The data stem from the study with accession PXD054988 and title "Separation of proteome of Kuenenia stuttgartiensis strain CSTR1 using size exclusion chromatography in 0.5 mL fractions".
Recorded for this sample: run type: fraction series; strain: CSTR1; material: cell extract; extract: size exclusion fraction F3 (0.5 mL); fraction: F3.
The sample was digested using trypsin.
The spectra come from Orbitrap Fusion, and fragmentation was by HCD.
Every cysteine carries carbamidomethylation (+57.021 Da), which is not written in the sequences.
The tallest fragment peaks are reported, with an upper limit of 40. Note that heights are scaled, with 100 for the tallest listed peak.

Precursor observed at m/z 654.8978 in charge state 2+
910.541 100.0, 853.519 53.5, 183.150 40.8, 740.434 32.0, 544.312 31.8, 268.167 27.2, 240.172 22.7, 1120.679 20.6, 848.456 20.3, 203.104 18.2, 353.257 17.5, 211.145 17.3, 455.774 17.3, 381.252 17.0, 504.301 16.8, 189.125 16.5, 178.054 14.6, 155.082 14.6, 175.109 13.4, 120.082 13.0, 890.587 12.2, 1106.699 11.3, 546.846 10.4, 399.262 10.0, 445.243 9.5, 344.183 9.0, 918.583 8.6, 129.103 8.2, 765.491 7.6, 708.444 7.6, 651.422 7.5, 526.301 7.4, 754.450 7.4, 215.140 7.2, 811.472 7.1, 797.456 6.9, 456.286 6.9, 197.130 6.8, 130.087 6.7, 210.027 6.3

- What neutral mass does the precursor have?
  1307.781 Da. Working: subtract the proton mass 1.00728 from the m/z, then multiply by 2.

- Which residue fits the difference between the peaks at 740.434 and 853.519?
  Gap of 113.085 observed, consistent with residue mass 113.084 for leucine or isoleucine (L/I).

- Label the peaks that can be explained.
  - internal GP, 155.082
- a2+, 175.109
- internal PI-CO, 183.150
- y2+, 189.125
- internal VP, 197.130
- b2+, 203.104
- internal PI, 211.145
- internal IGP, 268.167
- y4-H2O+, 381.252
- y4+, 399.262
- b5+, 445.243
- b10++, 455.774
- y5+, 456.286
- b11++, 504.301
- b6-H2O+, 526.301
- b6+, 544.312
- b8+, 740.434
- y8+, 765.491
- b9+, 853.519
- b10+, 910.541
- y12+, 1106.699
- b12+, 1120.679

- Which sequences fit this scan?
  TTGGKVPVIGPILG
Confidence: 0.99

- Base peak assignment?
  The peak at m/z 910.541 is b10+: the first 10 residues (TTGGKVPVIG), charge 1+.

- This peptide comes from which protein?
  Putative hydroxylamine oxidoreductase hao (hao, Q1Q5N7, Kuenenia stuttgartiensis), residues 459 to 472.

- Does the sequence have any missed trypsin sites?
  1, C-terminal to K5.